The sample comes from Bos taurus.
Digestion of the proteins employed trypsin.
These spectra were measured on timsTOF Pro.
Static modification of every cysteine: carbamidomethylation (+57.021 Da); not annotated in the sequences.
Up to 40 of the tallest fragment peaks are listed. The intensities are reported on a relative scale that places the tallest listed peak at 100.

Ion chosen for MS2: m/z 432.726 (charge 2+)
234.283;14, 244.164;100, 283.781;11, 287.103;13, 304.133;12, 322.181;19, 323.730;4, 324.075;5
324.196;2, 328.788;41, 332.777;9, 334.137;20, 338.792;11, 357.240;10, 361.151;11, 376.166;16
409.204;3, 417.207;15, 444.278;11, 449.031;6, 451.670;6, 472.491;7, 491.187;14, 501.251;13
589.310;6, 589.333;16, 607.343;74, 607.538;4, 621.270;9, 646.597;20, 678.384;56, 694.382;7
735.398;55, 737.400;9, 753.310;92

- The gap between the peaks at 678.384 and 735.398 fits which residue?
  Subtraction gives 57.014, which matches the residue mass of glycine (G) (57.021).

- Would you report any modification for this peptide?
  No, nothing to report.

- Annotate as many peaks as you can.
  y2 +PK = 244.164 | y4 +SL = 444.278 | y5 +Y = 607.343 | y6 +A = 678.384 | y7 +G = 735.398 | y5-H2O = 589.333

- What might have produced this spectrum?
  EGAYSLPK
Confidence: 0.99
Competing matches: none